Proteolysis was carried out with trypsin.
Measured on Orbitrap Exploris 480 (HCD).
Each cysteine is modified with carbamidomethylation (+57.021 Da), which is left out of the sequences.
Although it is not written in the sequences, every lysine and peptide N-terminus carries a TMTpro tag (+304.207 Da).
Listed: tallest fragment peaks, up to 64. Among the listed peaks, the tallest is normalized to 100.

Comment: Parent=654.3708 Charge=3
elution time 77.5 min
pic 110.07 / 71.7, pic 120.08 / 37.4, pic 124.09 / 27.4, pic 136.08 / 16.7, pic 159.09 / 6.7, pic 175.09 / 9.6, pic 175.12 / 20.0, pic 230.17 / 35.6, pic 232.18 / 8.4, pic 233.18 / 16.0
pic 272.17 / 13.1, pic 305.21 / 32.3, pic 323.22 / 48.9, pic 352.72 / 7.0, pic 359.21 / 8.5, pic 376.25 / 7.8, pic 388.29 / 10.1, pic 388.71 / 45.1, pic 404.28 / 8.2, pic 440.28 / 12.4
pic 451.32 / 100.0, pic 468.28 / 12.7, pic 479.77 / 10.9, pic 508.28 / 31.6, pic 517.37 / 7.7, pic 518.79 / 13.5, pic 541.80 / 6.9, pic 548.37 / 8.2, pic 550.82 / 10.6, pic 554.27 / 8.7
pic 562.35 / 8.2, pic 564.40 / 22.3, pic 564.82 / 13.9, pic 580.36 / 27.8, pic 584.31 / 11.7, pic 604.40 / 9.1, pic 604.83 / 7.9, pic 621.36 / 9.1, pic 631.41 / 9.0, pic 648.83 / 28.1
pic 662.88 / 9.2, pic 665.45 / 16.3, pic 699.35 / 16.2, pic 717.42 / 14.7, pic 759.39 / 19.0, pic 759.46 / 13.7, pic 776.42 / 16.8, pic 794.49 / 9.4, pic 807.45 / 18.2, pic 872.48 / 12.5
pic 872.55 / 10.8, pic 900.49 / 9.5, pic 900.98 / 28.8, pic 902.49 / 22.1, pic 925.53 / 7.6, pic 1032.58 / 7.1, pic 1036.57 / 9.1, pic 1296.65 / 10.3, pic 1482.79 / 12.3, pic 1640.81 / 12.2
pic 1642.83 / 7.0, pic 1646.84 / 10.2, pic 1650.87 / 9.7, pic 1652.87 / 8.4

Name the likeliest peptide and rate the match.
AREDIFMETLK - 99%

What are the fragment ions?
- 120.08: imm(F)
- 305.21: tag ion
- 376.25: b1
- 388.71: b4++
- 451.32: y1
- 518.79: b6++
- 564.40: y2
- 584.31: b7++
- 648.83: b8++
- 665.45: y3
- 699.35: b9++
- 759.39: b4-NH3
- 776.42: b4
- 794.49: y4
- 872.48: b5-NH3
- 925.53: y5
- 1036.57: b6
- 1296.65: b8